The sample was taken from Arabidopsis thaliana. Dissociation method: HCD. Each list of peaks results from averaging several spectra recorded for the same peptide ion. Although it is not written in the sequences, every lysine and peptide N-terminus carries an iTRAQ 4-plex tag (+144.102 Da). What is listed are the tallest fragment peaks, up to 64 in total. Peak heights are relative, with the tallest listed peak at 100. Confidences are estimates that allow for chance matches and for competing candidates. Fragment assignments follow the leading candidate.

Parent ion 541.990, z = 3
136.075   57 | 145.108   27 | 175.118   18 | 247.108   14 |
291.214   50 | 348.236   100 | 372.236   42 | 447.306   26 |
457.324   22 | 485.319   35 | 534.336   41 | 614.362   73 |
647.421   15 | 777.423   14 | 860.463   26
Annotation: 291.214 [y1 +K] | 348.236 [y2 +G] | 447.306 [y3 +V] | 534.336 [y4 +S] | 647.421 [y5 +I] | 372.236 [b3 +GLG] | 485.319 [b4 +L] | 614.362 [b5 +E] | 777.423 [b6 +Y] | 860.463 [b7-H2O] | 457.324 [a4] | 136.075 [imm Y] | 145.108 [cleaved tag]
Peptide candidates:
- GLGLEYTVISVGK (almost certain)
Chemical formula: C69[13C]6H126N16[15N]2O21; Cleavages seen: 9 of 12; Protein: ATP synthase gamma chain 1, chloroplastic (ATPC1, Q01908); Taxon: Arabidopsis thaliana; Residues the ladder does not order: G1-G3, T7-V8